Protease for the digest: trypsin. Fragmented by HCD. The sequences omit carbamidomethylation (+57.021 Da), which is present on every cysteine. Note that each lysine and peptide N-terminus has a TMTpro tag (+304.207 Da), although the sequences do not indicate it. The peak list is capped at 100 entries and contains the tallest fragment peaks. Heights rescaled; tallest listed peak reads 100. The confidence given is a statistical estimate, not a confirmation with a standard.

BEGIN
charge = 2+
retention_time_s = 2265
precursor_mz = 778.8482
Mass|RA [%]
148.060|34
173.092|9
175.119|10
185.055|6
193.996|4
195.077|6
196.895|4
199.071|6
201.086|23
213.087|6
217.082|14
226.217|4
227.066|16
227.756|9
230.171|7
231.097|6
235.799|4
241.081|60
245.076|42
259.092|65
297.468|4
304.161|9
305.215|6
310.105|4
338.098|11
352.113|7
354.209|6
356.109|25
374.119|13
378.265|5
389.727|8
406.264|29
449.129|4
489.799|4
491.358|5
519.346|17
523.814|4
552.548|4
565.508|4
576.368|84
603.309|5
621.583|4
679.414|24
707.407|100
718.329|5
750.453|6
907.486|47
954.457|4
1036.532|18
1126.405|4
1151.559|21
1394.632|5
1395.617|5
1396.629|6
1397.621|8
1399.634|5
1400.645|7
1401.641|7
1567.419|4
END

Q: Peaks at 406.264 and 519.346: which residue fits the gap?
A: The observed gap, 113.082, agrees with the residue mass of leucine or isoleucine (L/I), 113.084.

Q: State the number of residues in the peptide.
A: Number of residues: 11.

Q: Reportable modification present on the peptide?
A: No modification to report.

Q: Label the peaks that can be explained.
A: 148.060 -> y1+; 406.264 -> b1+; 519.346 -> b2+; 576.368 -> b3+; 707.407 -> b4+; 907.486 -> b6+; 1036.532 -> b7+; 1151.559 -> b8+; 259.092 -> y2-H2O+; 378.265 -> a1+; 679.414 -> a4+; 173.092 -> AE-CO internal; 201.086 -> AE internal; 217.082 -> ED-CO internal; 227.066 -> ED-H2O internal; 245.076 -> ED internal; 356.109 -> EED-H2O internal; 374.119 -> EED internal; 305.215 -> tag ion

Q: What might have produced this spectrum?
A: TLGMAEEDEEE
Match probability: 99%

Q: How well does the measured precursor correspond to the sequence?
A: Theoretical m/z 778.8515; mass error -4.2 ppm.